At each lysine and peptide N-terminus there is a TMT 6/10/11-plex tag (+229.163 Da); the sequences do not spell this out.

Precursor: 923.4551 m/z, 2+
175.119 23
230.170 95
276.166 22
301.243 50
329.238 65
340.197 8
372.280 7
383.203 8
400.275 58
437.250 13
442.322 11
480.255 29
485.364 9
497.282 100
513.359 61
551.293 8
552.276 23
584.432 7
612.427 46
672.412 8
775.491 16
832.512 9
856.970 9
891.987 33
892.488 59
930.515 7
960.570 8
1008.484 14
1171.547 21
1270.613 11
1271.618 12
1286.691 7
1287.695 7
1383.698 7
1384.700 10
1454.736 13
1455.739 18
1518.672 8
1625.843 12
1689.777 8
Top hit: VLTEEQYSDFETR
Probability correct: 0.99
Molecular formula: C78[13C]4H125N18[15N]O29 | Precursor mass error: -2.1 ppm | Explained intensity: 31% | Bond coverage: 6 of 12 | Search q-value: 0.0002 | Observed mass: 1844.896 Da
Annotated peaks: 230.170 tag ion | 329.238 b1 | 301.243 a1 | 175.119 y1 | 552.276 y4 | 276.166 y2 | 442.322 b2 | 672.412 b4
Likely also present: VALVYGQM[+15.9949]NEPPGAR (2+), giving 400.275 b2 | 497.282 y5 | 513.359 b3 | 612.427 b4 | 775.491 b5 | 832.512 b6 | 960.570 b7

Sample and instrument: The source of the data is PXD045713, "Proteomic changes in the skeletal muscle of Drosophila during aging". Origin (species): Drosophila melanogaster. Digested with trypsin. Fragmentation was carried out by HCD, with Orbitrap Fusion as the instrument.